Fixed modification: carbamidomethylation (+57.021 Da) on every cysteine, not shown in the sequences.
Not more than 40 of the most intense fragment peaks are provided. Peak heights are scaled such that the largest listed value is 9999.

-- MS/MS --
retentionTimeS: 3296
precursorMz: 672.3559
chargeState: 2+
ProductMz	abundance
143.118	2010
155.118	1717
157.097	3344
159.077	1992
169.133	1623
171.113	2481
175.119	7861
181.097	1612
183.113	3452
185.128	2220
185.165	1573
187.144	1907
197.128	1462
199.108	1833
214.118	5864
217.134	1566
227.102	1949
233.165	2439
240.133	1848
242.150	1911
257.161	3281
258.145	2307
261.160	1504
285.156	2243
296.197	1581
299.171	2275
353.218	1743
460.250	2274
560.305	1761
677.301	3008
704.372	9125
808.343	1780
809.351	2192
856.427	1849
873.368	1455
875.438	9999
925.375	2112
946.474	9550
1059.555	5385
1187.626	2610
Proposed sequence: GVGALAGNPFGIDR
Estimated probability: 0.99
Mods: none
Formula: C59H94N18O18
Calculated monoisotopic mass: 1342.6993 Da
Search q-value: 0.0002
Residues whose order the peaks leave open: G1-V2, G7-N8, P9-F10, G11-D13
Matched peaks: y1 175.119, y4 460.250, y6 704.372, y8 875.438, y9 946.474, y10 1059.555, y12 1187.626, b2 157.097, b3 214.118, b4 285.156, a4 257.161, internal GI-CO 143.118, internal GI 171.113, internal AL 185.128, internal GAL 242.150

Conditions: organism=Madurella mycetomatis. Experimental condition: strain: MM55; material: mycelia; treatment: iron limitation; time: 7 days; medium: iron-deplete yeast nitrogen base with glucose and glutamine, pH 6.5; extract: SDS lysate, FASP tryptic digest. Proteins were cut into peptides with trypsin. MS instrument: Q Exactive | fragmentation: HCD.